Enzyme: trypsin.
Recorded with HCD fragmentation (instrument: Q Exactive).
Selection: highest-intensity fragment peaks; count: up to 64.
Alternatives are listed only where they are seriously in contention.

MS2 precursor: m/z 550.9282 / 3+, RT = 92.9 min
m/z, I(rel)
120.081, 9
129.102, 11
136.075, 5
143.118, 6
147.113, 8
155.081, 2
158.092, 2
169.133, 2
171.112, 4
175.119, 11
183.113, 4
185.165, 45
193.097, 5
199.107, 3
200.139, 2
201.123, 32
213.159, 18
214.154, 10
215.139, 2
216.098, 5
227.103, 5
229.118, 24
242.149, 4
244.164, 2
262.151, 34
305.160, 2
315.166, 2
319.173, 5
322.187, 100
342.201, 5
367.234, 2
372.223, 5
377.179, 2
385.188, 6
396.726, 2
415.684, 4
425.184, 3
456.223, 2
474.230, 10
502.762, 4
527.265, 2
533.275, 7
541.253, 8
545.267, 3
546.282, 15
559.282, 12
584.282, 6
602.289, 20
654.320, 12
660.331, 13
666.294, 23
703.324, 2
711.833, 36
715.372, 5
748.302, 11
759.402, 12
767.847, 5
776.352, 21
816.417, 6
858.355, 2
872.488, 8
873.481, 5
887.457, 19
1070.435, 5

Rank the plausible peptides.
VEDTDSPDRFAVSGR
P(correct): 99%

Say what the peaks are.
y1+ 175.12
y3+ 319.17
y7++ 396.73
y9++ 502.76
y10++ 546.28
y12++ 654.32
y13++ 711.83
y14++ 776.35
b2+ 229.12
y1-NH3+ 158.09
y13-NH3++ 703.32
y14-NH3++ 767.85
a2+ 201.12
internal AVSG 315.17
imm F 120.08

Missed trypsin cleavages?
1 (after R9).

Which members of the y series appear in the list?
y1, y3, y7, y9, y10, y12, y13 and y14.

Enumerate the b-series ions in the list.
b2.

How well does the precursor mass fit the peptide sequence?
Error in ppm: -1.1 (calculated m/z 550.9288).